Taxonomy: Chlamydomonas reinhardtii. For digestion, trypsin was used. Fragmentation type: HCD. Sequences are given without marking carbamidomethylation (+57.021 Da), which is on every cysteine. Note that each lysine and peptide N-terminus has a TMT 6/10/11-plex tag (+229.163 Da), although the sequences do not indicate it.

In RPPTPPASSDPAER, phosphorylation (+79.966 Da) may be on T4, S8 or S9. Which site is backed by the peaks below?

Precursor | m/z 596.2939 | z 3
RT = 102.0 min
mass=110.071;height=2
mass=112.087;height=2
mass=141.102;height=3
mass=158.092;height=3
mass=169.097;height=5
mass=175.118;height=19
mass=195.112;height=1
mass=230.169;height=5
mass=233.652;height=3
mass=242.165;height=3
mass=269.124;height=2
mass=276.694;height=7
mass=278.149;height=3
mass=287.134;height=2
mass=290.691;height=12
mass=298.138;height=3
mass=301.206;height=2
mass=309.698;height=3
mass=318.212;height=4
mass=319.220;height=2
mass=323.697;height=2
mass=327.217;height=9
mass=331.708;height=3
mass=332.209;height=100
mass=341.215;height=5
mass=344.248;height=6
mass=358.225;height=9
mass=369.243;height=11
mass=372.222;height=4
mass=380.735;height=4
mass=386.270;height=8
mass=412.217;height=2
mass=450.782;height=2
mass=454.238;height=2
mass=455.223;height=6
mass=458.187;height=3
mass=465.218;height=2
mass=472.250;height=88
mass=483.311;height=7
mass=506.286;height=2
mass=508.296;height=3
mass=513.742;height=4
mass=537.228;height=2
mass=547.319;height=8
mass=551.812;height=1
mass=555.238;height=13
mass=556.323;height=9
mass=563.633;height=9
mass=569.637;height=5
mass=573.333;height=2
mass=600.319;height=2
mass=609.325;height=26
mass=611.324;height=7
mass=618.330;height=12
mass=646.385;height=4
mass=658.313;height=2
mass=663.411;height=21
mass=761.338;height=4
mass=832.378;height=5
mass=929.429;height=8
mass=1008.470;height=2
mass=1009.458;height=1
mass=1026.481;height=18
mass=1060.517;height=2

Site: T4. Peptide: RPPT[Phospho]PPASSDPAER. y_8 at 832.378, y_9 at 929.429 and y_10 at 1026.481 will fit T4 but will not fit S8. On the basis of y_8 at 832.378, y_9 at 929.429 and y_10 at 1026.481, the site that fits is T4, not S9.

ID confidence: 0.99
Marked peaks:
112.087: imm R-NH3
141.102: internal PA-CO
158.092: y_1-NH3
169.097: internal PA
175.118: y_1
195.112: internal PP
230.169: cleaved tag
233.652: b_2-NH3++
242.165: b_2++
287.134: y_2-NH3
290.691: b_3++
298.138: internal PAE
332.209: b_4-H3PO4++
380.735: b_5-H3PO4++
386.270: b_1
454.238: y_4-H2O
455.223: y_4-NH3
458.187: internal PASSD
465.218: y_9++
472.250: y_4
508.296: b_8-H3PO4++
513.742: y_10++
551.812: b_9-H3PO4++
555.238: internal PPASSD
563.633: parent-H3PO4+++
609.325: b_10-H3PO4++
658.313: b_10++
663.411: b_4-H3PO4
761.338: y_7
832.378: y_8
929.429: y_9
1008.470: y_10-H2O
1009.458: y_10-NH3
1026.481: y_10